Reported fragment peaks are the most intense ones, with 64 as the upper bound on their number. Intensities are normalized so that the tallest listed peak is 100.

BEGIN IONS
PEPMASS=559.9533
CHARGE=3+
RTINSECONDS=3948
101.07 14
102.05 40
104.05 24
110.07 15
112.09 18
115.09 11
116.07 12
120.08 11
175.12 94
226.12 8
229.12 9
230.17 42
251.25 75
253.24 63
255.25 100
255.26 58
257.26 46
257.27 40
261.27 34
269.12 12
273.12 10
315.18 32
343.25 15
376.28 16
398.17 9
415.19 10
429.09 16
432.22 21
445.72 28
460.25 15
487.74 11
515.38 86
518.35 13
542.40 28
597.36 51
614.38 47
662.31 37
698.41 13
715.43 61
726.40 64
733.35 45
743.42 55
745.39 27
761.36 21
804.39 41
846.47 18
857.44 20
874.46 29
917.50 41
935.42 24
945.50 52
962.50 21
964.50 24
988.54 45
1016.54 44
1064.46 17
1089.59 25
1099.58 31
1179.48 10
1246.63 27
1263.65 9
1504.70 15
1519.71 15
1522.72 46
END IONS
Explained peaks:
m/z 175.12: y_1 +R
m/z 432.22: y_3 +QE
m/z 662.31: y_5 +TE
m/z 733.35: y_6 +A
m/z 804.39: y_7 +A
m/z 935.42: y_8 +M
m/z 1064.46: y_9 +E
m/z 1179.48: y_10 +D
m/z 343.25: b_1 +[TMT6plex]-I
m/z 614.38: b_3 +RD
m/z 743.42: b_4 +E
m/z 874.46: b_5 +M
m/z 945.50: b_6 +A
m/z 1016.54: b_7 +A
m/z 1246.63: b_9 +TE
m/z 415.19: y_3-17
m/z 597.36: b_3-17
m/z 726.40: b_4-17
m/z 857.44: b_5-17
m/z 1099.58: b_8-18
m/z 715.43: a_4
m/z 846.47: a_5
m/z 988.54: a_7
m/z 101.07: imm(Q)
m/z 102.05: imm(E)
m/z 104.05: imm(M)
m/z 112.09: imm(R-17)
m/z 230.17: whole tag
Peptide: [TMT6plex]-IRDEMAATEQER (prob. 0.99)
Modifications: a TMT 6/10/11-plex tag on the N-terminus
Monoisotopic mass: 1676.8355 Da
Error: +1.5 ppm
Bonds covered: 9 of 11
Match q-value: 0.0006
Residues the ladder does not order: T8-E9, Q10-E11

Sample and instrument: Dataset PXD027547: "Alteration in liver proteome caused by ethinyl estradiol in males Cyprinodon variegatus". Source organism: Cyprinodon variegatus. Sample conditions: run type: fraction series; material: liver; sex: male; TMT mix: 5 ethinyl estradiol 100 ng/L pools and 5 solvent control (DMSO) pools; time: 7 days exposure. The digesting enzyme was trypsin. Mass spectrometer used: LTQ Orbitrap Elite.